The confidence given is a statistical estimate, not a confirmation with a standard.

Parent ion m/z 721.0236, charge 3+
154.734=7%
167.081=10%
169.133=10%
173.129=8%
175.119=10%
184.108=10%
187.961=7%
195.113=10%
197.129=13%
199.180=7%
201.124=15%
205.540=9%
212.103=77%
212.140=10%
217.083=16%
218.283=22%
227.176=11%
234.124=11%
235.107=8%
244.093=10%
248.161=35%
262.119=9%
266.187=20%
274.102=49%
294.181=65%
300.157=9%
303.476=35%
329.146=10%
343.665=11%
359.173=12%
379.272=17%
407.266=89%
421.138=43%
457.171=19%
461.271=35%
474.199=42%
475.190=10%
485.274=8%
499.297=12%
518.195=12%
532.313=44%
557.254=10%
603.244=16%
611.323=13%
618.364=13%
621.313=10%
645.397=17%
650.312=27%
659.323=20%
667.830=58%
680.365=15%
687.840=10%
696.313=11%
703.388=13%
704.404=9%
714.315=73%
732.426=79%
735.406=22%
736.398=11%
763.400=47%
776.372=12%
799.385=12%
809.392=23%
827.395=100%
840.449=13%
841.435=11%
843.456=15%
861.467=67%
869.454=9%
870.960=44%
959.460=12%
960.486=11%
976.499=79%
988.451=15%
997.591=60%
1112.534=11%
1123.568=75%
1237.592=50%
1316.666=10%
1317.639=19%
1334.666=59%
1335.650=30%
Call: SEGM(ox)PPVIPNFDESLANVTK [very strong, 99%]
Modifications: oxidation on M4 | Calculated mass: 2160.0409 Da | Precursor mass error: +3.7 ppm | Intensity explained: 73% | Backbone bonds with an ion: 15 of 19 | Precursor neutral mass: 2160.049 Da | Order taken from the database: S1-E2, P6-V7, N17-V18, T19-K20
Fragment annotation: 169.13: internal PV-CO, 173.13: internal SL-CO, 184.11: internal PN-CO, 195.11: internal PP, 197.13: internal PV, 201.12: internal SL, 212.10: internal PN, 217.08: b2, 234.12: internal NF-CO, 248.16: y2, 262.12: internal NF, 274.10: b3, 294.18: internal PPV, 359.17: internal PNF, 407.27: internal PPVI, 421.14: b4, 461.27: y4, 474.20: internal PNFD, 518.20: b5, 532.31: y5, 603.24: internal PNFDE, 618.36: internal PPVIPN, 645.40: y6, 650.31: b7-CH4SO, 659.32: y12-NH3++, 667.83: y12++, 696.31: b7-H2O, 714.32: b7, 732.43: y7, 763.40: b8-CH4SO, 809.39: b8-H2O, 827.40: b8, 843.46: y8-H2O, 861.47: y8, 870.96: y16++, 959.46: y9-NH3, 976.50: y9, 1123.57: y10, 1237.59: y11, 1316.67: y12-H2O, 1317.64: y12-NH3, 1334.67: y12

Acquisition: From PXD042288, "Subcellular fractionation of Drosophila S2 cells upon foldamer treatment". Sample organism: Drosophila melanogaster. The study examines how synthetic foldamers that mimic double-stranded DNA affect the chromatin-bound proteome, with a focus on interference with the origin recognition complex. Drosophila cells were grown with 10 µM foldamer or without foldamer for 48 h, then separated into subcellular fractions for proteomic comparison. Peptides were generated by digestion with trypsin. The measurements used Q Exactive HF as the mass spectrometer and HCD for fragmentation.